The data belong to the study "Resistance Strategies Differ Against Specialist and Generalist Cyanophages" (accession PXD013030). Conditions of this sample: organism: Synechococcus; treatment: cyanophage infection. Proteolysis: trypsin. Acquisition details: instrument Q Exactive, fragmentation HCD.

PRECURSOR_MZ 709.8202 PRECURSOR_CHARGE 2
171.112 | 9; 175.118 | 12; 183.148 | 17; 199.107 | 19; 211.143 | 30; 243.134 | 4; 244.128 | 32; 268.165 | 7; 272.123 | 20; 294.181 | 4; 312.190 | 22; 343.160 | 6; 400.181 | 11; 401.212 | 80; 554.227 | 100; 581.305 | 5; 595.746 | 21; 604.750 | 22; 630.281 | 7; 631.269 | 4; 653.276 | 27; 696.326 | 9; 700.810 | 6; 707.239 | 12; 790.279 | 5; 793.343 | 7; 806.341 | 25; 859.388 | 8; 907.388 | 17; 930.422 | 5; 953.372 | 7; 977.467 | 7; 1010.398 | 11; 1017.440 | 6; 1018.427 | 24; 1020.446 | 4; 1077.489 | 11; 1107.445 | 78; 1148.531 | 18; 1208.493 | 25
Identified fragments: 175.12 [y1 +R] | 401.21 [y3 +PE] | 630.28 [y5 +ND] | 793.34 [y6 +Y] | 953.37 [y7 +C(cam)] | 1010.40 [y8 +G] | 1107.45 [y9 +P] | 554.23 [y9²⁺] | 1208.49 [y10 +T] | 604.75 [y10²⁺] | 653.28 [y11²⁺ +P] | 211.14 [b2 +LP] | 312.19 [b3 +T] | 1018.43 [b9] | 595.75 [y10-H2O²⁺] | 294.18 [b3-H2O] | 183.15 [a2] | 700.81 [precursor-H2O²⁺] | 171.11 [internal-PT-CO] | 199.11 [internal-PT] | 707.24 [internal-PGC(cam)YND]
Suggested sequence: LPTPGC(cam)YNDPER
Certainty: 99%
Modifications: carbamidomethylation on C6
Molecular formula: C60H91N17O21S
Error: -2.7 ppm
Explained intensity: 73%
Bond coverage: 9 of 11
Stretches of unproven order: N8-D9, P10-E11